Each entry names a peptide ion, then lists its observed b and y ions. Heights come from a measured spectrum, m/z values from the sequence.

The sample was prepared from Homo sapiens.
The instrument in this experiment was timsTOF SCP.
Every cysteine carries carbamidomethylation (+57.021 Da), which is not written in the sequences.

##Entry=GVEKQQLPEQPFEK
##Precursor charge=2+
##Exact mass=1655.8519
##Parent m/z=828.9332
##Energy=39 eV
M/Z | I | label
423.224 | 617 | y3+
520.277 | 1000 | y4+
542.293 | 798 | b5+
648.335 | 862 | y5+
670.352 | 1000 | b6+
777.378 | 596 | y6+
783.436 | 564 | b7+
874.430 | 925 | y7+
987.515 | 670 | y8+
1115.573 | 489 | y9+
END

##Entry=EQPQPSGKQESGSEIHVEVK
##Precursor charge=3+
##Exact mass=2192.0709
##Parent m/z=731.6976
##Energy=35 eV
M/Z | I | label
258.108 | 610 | b2+
375.224 | 493 | y3+
470.759 | 352 | y8++
474.292 | 258 | y4+
483.220 | 239 | b4+
499.269 | 319 | y9++
542.785 | 502 | y10++
607.307 | 314 | y11++
611.351 | 103 | y5+
627.292 | 258 | b12++
724.435 | 301 | y6+
763.894 | 469 | y14++
853.478 | 258 | y7+
855.936 | 99 | y16++
968.492 | 1000 | y18++
980.480 | 235 | b9+
997.531 | 207 | y9+
1023.990 | 530 | b19++
1084.563 | 343 | y10+
1213.606 | 324 | y11+
END

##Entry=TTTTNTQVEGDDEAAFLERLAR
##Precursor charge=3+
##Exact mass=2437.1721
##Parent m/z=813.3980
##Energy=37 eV
M/Z | I | label
405.198 | 274 | b4+
519.241 | 443 | b5+
620.289 | 439 | b6+
645.844 | 557 | y11++
703.357 | 571 | y12++
731.868 | 481 | y13++
748.347 | 349 | b7+
796.389 | 429 | y14++
845.923 | 637 | y15++
847.416 | 443 | b8+
909.953 | 325 | y16++
960.477 | 405 | y17++
976.458 | 363 | b9+
1017.498 | 1000 | y18++
1068.022 | 302 | y19++
1118.546 | 514 | y20++
END

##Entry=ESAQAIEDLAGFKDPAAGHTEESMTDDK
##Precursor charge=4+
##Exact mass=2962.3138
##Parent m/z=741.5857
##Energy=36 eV
M/Z | I | label
262.140 | 370 | y2+
288.119 | 710 | b3+
377.167 | 543 | y3+
416.178 | 775 | b4+
478.214 | 703 | y4+
487.215 | 471 | b5+
596.743 | 674 | y10++
600.299 | 732 | b6+
625.254 | 935 | y11++
696.291 | 855 | y13++
744.817 | 696 | y14++
825.329 | 500 | y7+
844.368 | 261 | b8+
866.378 | 855 | y16++
954.372 | 594 | y8+
968.423 | 391 | y18++
1003.942 | 819 | y19++
1005.482 | 370 | b20++
1055.420 | 254 | y9+
1117.997 | 341 | y21++
1182.518 | 471 | y22++
1239.060 | 1000 | y23++
1243.561 | 80 | b24++
END